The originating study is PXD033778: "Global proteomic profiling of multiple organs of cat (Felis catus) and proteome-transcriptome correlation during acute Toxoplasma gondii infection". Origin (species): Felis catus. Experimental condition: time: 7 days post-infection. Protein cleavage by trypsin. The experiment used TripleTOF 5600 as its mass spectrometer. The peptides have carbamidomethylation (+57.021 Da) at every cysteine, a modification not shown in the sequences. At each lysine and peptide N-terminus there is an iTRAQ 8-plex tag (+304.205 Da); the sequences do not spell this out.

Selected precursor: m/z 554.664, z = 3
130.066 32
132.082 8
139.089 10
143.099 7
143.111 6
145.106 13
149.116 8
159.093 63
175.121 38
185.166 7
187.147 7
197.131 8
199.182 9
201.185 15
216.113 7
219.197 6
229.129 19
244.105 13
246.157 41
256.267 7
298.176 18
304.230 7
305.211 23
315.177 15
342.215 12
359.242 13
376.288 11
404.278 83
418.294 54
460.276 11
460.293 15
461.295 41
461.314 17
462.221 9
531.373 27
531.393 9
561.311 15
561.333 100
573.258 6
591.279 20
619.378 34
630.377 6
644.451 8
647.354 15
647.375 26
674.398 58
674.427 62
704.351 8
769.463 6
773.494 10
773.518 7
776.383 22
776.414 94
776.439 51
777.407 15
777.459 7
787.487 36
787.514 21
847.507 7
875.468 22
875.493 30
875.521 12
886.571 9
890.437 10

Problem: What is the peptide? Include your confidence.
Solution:
1) VGWEVLLTTIAR - 99%

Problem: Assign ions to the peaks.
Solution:
175.121	y1+ +R
246.157	y2+ +A
359.242	y3+ +I
460.293	y4+ +T
561.333	y5+ +T
674.427	y6+ +L
787.514	y7+ +L
886.571	y8+ +V
404.278	b1+ +V
461.295	b2+ +G
647.375	b3+ +W
776.414	b4+ +E
875.493	b5+ +V
229.129	y2-NH3+
342.215	y3-NH3+
376.288	a1+
619.378	a3+
159.093	imm. W
305.211	intact tag